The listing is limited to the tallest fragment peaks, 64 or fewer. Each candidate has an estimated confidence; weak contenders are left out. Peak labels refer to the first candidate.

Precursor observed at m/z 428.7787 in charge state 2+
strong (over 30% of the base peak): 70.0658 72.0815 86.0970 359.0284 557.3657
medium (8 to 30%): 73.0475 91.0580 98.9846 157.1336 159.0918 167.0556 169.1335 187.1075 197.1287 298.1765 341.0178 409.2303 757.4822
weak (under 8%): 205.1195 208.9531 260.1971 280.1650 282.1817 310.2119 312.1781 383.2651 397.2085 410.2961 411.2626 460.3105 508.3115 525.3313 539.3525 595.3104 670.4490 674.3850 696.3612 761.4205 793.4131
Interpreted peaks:
imm(L/I) 86.10
imm(V) 72.08
imm(P) 70.07
y5 557.37
b2 187.11
int. SIP 298.18
y7 757.48
int. IPSL 411.26
int. SIP-H2O 280.17
y2 260.20
y6 670.45
b3-H2O 282.18
y4 460.31
y5-H2O 539.35
Rank 1: VSIPSLIK
Estimated confidence: confident
Other candidates: none
Theoretical neutral mass: 855.5430 Da
Backbone bonds with an ion: 5 of 7
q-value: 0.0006
Measured neutral mass: 855.543 Da
Probably mixed in: LAPVLPTWPHR (3+), giving y2 312.18, y3 409.23, y4 595.31, y5 696.36, y6 793.41

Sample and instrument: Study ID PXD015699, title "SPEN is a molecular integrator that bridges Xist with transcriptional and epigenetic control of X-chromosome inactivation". organism=Mus musculus. The study asks how the Xist-binding protein SPEN mediates gene silencing during X-chromosome loss of activity in mouse embryos and embryonic stem cells. Proteomics after GFP-trap pull-down from nuclear extracts was used to identify protein partners of SPEN's SPOC domain. Sample details: material: nuclear extract; extract: GFP-trap immunoprecipitate. Digestion: trypsin. These are HCD spectra acquired on Q Exactive HF-X.